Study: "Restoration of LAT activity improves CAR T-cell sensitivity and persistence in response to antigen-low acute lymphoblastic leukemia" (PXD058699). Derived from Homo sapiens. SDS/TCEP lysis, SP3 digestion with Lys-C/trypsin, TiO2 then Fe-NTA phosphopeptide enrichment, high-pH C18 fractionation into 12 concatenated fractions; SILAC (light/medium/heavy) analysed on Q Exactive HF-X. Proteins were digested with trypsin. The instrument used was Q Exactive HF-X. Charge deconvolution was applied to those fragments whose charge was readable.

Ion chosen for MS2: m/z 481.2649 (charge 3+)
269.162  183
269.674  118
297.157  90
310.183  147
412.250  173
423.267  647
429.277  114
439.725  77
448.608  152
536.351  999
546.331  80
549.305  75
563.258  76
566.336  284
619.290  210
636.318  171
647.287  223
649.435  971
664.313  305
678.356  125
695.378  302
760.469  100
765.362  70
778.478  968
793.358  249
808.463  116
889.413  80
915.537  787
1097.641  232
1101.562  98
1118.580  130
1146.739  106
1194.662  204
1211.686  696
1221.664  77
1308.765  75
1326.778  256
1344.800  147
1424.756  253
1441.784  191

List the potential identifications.
K(+4)NS(ph)IHELLLER(+6)
Confidence: confident, 99%

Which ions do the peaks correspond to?
y2 310.18 | y3 423.27 | b4-H3PO4 429.28 | p-H3PO4^3 448.61 | y4 536.35 | b5-H3PO4 566.34 | a5 636.32 | b5-NH3 647.29 | y5 649.44 | b5 664.31 | b6-H3PO4 695.38 | y6-H2O 760.47 | a6 765.36 | y6 778.48 | b6 793.36 | b7-H3PO4 808.46 | b7-NH3 889.41 | y7 915.54 | y9-H3PO4 1097.64 | y10-H3PO4 1211.69 | p 1441.78

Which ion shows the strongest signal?
The peak at m/z 536.351 comes from y4, that is, the last 4 residues (LLER), charge 1+.

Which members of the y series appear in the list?
y2, y3, y4, y5, y6 and y7.